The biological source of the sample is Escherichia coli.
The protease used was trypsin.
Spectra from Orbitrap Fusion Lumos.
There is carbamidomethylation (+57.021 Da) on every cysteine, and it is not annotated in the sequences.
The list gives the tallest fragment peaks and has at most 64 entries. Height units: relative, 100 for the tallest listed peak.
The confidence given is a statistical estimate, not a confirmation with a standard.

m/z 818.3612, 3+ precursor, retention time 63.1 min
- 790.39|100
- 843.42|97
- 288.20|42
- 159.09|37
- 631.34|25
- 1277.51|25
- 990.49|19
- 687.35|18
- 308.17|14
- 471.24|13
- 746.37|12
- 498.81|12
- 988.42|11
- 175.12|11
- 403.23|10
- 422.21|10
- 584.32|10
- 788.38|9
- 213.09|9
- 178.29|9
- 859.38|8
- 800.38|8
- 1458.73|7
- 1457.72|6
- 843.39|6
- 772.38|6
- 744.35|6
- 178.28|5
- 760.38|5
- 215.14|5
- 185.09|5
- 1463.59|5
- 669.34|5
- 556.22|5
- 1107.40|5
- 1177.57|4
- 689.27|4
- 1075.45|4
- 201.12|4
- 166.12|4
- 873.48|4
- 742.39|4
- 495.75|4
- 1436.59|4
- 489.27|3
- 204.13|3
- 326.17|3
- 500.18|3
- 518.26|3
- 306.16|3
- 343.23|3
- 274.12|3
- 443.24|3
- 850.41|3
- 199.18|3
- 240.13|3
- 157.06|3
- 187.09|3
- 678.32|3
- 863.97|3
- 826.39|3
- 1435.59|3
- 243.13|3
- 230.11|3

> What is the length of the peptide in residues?
20 residues.

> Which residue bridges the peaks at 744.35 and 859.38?
Difference 115.03, in line with aspartate (D) (residue mass 115.03).

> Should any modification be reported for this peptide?
The answer is no.

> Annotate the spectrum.
175.12 y1 | 288.20 y2 | 403.23 y3 | 518.26 y4 | 631.34 y5 | 746.37 y6 | 843.42 y7 | 422.21 y7(2+) | 990.49 y8 | 495.75 y8(2+) | 308.17 b3 | 471.24 b4 | 584.32 b5 | 744.35 b6 | 859.38 b7 | 988.42 b8 | 1075.45 b9 | 1277.51 b11 | 1463.59 b12 | 826.39 y7-NH3 | 443.24 a4 | 1435.59 a12 | 185.09 int PD-CO | 213.09 int PD | 326.17 int PDL | 556.22 int PDLDD | 159.09 W immonium | 1436.59 a12 isotope

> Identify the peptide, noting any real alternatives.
{"AVHYLCDESSDWFPDLDDIR": "high, 99%"}

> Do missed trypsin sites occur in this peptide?
None present.

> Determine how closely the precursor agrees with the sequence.
Theoretical m/z 818.3620; mass error -1.0 ppm.

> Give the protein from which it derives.
Glutamate-pyruvate aminotransferase AlaA (alaA, P0A959), residues 143 to 162.